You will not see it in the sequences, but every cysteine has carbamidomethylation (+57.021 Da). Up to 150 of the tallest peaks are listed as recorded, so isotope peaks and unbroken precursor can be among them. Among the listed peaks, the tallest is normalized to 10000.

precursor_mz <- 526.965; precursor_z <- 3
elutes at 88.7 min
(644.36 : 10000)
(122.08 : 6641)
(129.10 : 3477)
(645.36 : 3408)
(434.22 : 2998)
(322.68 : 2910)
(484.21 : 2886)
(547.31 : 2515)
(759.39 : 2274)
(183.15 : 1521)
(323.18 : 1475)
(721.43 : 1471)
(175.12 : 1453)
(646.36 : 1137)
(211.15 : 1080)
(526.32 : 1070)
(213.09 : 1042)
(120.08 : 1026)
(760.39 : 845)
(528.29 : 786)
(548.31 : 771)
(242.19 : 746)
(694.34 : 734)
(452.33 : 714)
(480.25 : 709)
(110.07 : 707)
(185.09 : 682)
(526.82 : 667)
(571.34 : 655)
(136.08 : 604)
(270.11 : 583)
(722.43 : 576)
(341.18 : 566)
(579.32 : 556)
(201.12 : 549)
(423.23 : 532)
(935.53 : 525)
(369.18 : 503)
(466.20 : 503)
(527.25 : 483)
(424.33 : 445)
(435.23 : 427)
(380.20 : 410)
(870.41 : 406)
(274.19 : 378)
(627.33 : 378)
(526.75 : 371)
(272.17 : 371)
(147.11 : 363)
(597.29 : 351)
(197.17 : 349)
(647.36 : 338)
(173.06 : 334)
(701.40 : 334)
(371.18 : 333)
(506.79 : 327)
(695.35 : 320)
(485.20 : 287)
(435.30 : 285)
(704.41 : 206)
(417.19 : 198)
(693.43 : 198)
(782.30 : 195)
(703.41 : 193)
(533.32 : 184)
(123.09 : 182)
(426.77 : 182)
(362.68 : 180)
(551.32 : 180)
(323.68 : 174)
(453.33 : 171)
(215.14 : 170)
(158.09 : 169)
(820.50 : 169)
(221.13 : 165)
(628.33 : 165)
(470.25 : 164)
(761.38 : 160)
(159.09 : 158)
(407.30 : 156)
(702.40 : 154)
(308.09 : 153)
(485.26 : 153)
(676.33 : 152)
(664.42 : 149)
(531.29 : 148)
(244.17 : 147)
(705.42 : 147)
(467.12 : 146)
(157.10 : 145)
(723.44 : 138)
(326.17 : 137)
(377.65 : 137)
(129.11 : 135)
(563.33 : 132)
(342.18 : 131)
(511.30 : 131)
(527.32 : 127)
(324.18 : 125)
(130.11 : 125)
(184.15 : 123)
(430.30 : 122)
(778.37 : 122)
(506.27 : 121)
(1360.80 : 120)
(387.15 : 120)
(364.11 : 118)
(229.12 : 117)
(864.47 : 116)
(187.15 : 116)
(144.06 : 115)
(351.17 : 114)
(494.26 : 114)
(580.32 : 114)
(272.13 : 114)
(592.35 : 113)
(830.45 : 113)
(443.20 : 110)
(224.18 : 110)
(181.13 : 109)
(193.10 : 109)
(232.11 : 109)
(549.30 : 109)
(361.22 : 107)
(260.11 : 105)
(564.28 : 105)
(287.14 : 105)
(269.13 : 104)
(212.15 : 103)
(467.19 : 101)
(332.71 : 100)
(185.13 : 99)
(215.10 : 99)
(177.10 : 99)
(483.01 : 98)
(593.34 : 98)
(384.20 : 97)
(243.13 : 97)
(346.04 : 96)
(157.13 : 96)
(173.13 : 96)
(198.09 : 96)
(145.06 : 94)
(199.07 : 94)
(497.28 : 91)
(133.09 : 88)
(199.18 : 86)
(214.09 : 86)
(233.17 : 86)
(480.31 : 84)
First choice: KIPLPDGVDPLCVR
Confidence: 99%
Matched intensity: 66%
Bonds covered: 10 of 13
Species: Ixodes scapularis
Precursor neutral mass: 1577.873 Da
Marked peaks:
129.10  int(GV-CO)
130.11  int(GV-CO) 13C
145.06  int(DG-CO)
157.10  int(GV)
158.09  y(1)-NH3
173.06  int(DG)
175.12  y(1)
183.15  int(IP-CO)
184.15  int(IP-CO) 13C
185.09  int(PD-CO)
211.15  int(IP)
212.15  int(IP) 13C
213.09  int(PD)
214.09  int(PD) 13C
215.10  int(VD)
224.18  b(2)-H2O
232.11  int(CV-CO)
242.19  b(2)
260.11  int(CV)
270.11  int(PDG)
272.13  int(DGV)
274.19  y(2)
322.68  y(5)^2
323.18  y(5)^2 13C
323.68  y(5)^2 13C2
326.17  int(LPD)
332.71  b(6)^2
361.22  b(7)^2
369.18  int(PDGV)
371.18  int(PLC)
380.20  y(6)^2
387.15  int(DGVD)
417.19  y(3)-NH3
423.23  int(PLPD)
424.33  a(4)
434.22  y(3)
435.23  y(3) 13C
435.30  b(4)-NH3
452.33  b(4)
453.33  b(4) 13C
470.25  int(PLCV)
480.25  int(PLPDG)
484.21  int(PDGVD)
547.31  y(4)
548.31  y(4) 13C
549.30  y(4) 13C2
564.28  y(10)^2
579.32  int(PLPDGV)
580.32  int(PLPDGV) 13C
627.33  y(5)-NH3
628.33  y(5)-NH3 13C
644.36  y(5)
645.36  y(5) 13C
664.42  b(6)
693.43  a(7)
703.41  b(7)-H2O
721.43  b(7)
722.43  b(7) 13C
723.44  b(7) 13C2
759.39  y(6)
760.39  y(6) 13C
820.50  b(8)
935.53  b(9)

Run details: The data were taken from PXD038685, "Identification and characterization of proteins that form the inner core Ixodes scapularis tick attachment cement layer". Species listed for the study: Ixodes scapularis and Oryctolagus cuniculus. Conditions of this sample: extract: urea protein extract, trypsin digest. Cleaved with trypsin. Spectrometer: Q Exactive HF.